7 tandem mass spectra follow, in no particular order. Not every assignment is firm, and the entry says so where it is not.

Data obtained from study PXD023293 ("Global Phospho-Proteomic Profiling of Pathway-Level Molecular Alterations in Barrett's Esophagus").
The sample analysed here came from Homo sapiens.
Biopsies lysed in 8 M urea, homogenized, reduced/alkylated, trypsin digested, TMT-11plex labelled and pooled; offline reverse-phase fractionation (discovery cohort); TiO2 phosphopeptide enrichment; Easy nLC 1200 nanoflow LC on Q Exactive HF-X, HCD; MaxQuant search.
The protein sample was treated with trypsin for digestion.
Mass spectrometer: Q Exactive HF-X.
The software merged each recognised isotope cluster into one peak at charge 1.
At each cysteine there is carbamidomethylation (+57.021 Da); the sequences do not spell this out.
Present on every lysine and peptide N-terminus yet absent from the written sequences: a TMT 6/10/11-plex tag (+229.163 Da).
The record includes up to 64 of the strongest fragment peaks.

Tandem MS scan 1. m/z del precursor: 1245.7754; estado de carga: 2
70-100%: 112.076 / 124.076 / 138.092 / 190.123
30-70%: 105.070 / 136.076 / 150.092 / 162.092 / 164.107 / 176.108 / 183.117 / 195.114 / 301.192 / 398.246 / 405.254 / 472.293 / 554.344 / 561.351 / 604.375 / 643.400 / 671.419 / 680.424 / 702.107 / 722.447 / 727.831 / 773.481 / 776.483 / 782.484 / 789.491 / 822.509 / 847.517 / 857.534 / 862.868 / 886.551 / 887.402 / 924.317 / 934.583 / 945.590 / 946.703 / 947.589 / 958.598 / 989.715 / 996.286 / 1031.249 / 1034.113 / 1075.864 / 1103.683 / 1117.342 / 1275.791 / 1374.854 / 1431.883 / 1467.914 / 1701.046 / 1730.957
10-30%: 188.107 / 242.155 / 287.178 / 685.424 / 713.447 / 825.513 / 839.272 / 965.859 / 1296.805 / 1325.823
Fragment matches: no ion series assigned
Top hit: unassigned

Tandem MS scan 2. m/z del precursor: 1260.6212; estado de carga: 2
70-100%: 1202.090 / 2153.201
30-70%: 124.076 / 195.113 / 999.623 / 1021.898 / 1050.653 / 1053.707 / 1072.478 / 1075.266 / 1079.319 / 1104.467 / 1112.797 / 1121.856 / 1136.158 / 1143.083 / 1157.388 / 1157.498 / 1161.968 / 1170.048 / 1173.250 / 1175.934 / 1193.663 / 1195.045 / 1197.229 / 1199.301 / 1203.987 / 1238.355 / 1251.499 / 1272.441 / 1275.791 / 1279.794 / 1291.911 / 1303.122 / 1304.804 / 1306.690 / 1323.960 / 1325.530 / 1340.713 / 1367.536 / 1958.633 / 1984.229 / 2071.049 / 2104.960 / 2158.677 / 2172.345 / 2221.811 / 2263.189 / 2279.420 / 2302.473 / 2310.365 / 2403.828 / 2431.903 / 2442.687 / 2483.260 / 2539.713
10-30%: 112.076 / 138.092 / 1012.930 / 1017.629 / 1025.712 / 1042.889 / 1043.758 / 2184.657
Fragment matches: no ion series assigned
Top hit: no reliable match

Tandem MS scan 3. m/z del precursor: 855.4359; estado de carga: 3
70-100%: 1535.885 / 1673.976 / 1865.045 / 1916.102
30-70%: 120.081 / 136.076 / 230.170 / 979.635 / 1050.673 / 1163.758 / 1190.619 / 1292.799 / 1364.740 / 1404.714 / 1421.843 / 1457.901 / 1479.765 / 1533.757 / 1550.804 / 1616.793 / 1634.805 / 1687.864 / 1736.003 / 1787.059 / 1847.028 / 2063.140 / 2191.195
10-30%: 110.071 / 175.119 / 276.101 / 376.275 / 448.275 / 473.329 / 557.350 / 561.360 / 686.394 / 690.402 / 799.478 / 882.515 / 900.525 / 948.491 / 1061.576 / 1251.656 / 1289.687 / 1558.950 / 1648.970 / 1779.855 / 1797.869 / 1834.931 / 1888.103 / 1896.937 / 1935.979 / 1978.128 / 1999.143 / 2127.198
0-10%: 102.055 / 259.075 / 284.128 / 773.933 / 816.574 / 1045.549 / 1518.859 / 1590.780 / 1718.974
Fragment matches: no ion series assigned
Top hit: no reliable match

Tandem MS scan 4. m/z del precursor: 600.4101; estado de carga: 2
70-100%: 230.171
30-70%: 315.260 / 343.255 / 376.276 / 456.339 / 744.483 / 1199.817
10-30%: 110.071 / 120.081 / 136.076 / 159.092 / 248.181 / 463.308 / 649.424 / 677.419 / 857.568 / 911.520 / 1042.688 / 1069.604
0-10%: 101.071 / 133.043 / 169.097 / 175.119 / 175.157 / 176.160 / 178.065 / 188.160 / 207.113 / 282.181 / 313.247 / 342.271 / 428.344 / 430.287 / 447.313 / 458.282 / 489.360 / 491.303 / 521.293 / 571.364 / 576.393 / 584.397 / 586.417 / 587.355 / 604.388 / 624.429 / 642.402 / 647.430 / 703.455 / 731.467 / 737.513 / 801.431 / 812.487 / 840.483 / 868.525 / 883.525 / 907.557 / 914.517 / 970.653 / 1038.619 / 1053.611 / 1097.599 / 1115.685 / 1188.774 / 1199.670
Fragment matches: 376.276 -> y1 +K | 463.308 -> y2 +S | 576.393 -> y3 +L | 647.430 -> y4 +A | 744.483 -> y5 +P | 857.568 -> y6 +L | 343.255 -> b1 +I | 456.339 -> b2 +L | 624.429 -> b4 +PA | 737.513 -> b5 +L | 315.260 -> a1 | 428.344 -> a2 | 1199.817 -> prec | 282.181 -> int LPA | 230.171 -> whole tag
Top hit: ILPALSK 90%
Chemical formula: C51[13C]8H104N10[15N]2O13
Calculated mass: 1198.8055 Da
Bonds covered: 6 of 6
Species: Homo sapiens
Stretches of unproven order: none

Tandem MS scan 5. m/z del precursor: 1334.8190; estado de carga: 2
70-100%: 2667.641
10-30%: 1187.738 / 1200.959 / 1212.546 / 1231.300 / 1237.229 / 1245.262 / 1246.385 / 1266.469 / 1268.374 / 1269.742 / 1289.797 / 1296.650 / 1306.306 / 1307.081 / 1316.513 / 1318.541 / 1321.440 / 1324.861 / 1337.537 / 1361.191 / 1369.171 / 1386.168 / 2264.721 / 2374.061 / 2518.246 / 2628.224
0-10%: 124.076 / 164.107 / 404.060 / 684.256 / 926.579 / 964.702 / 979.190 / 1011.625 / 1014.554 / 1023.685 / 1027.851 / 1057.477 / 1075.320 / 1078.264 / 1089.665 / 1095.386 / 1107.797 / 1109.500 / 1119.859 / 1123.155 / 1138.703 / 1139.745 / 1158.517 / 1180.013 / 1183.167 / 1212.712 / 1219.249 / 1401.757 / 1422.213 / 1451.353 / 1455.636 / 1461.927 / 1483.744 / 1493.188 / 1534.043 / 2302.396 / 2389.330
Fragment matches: no ion series assigned
Top hit: no reliable match

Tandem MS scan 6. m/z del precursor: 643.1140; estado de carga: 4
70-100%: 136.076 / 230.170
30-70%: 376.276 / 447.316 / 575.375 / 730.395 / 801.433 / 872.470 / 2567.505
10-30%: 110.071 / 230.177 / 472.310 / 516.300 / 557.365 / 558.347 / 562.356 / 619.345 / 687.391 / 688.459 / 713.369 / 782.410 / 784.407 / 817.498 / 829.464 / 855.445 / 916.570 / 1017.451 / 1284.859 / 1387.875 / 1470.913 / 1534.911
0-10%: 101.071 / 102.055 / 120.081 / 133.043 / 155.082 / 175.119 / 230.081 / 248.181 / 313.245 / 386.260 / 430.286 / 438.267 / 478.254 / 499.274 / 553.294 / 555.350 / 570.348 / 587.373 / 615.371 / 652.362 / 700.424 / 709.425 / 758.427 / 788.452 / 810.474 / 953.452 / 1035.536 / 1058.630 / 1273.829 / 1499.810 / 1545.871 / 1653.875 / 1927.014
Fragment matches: no ion series assigned
Top hit: no peptide assigned

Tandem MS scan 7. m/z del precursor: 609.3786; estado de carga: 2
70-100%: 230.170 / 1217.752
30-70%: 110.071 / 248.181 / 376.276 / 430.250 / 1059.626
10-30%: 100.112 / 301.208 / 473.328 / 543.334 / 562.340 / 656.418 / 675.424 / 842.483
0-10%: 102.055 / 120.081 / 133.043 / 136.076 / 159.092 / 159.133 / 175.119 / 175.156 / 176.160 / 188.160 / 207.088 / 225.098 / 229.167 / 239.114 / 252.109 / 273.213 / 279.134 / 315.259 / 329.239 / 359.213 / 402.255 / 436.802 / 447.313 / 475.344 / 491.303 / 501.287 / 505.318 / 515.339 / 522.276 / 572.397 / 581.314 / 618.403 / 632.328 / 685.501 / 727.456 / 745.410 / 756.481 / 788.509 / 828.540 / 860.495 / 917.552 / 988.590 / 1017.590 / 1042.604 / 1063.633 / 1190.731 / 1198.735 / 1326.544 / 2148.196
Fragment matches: 376.276 -> y1 +K | 491.303 -> y2 +D | 562.340 -> y3 +A | 675.424 -> y4 +I | 788.509 -> y5 +I | 917.552 -> y6 +E | 301.208 -> b1 +A | 430.250 -> b2 +E | 543.334 -> b3 +I | 656.418 -> b4 +I | 727.456 -> b5 +A | 842.483 -> b6 +D | 273.213 -> a1 | 402.255 -> a2 | 515.339 -> a3 | 1217.752 -> prec | 102.055 -> Imm-E | 230.170 -> whole tag
Top hit: AEIIADK 90%
Chemical formula: C49[13C]8H98N10[15N]2O16
Calculated mass: 1216.7433 Da
Bonds covered: 6 of 6
Species: Homo sapiens
Stretches of unproven order: none